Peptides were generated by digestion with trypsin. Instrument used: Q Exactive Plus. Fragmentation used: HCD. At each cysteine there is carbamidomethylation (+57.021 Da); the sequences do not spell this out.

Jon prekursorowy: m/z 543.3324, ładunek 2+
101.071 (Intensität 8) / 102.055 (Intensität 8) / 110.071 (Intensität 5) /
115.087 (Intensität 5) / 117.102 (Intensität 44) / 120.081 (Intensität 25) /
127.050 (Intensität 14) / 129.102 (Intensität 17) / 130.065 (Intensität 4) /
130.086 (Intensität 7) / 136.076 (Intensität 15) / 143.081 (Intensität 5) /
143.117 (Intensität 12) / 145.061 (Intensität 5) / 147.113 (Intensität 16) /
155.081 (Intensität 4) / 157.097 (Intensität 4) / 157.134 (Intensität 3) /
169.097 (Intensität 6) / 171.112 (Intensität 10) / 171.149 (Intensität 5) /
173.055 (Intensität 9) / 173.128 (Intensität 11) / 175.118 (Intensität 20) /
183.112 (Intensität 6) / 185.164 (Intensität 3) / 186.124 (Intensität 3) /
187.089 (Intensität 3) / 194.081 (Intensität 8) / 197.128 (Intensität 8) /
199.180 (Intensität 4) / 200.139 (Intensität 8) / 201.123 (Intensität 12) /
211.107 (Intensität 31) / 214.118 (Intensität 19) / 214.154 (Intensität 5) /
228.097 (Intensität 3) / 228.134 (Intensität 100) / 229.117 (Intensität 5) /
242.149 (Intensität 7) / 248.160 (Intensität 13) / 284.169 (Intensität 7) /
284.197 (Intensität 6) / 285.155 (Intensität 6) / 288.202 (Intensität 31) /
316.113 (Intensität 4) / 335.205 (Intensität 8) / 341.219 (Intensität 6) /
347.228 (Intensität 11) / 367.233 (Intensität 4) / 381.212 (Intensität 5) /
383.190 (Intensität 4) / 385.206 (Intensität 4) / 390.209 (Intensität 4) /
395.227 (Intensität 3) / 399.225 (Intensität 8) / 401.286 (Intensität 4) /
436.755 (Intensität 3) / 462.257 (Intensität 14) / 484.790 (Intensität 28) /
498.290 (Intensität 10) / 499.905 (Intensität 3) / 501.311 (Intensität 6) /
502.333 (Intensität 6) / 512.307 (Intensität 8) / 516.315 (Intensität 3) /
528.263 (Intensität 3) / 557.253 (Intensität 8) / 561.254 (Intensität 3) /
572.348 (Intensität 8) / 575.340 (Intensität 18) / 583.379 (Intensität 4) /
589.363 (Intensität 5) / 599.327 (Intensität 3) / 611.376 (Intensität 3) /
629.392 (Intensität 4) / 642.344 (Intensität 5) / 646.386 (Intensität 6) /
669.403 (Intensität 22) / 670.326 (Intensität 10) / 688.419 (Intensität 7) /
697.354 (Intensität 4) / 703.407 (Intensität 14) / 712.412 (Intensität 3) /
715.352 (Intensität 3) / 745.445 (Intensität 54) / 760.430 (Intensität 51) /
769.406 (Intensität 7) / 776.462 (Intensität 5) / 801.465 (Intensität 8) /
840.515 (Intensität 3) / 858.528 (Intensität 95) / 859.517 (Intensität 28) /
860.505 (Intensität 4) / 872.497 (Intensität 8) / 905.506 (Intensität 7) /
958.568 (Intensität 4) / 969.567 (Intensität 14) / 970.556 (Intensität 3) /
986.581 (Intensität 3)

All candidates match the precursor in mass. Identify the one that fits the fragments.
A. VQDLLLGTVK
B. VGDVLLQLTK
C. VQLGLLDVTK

Answer: C
The matched b and y ions number 5 for A, 4 for B and 11 for C.

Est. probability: 0.99
Peaks accounted for:
101.07: imm. Q
129.10: y1-H2O
130.09: y1-NH3
147.11: y1
200.14: a2
211.11: b2-NH3
228.13: b2
248.16: y2
284.20: internal LGL
341.22: b3
347.23: y3
381.21: b4-NH3
399.23: internal GLLD
462.26: y4
484.79: y9-H2O^2+
575.34: y5
688.42: y6
745.45: y7
840.52: y8-H2O
858.53: y8
969.57: y9-NH3
986.58: y9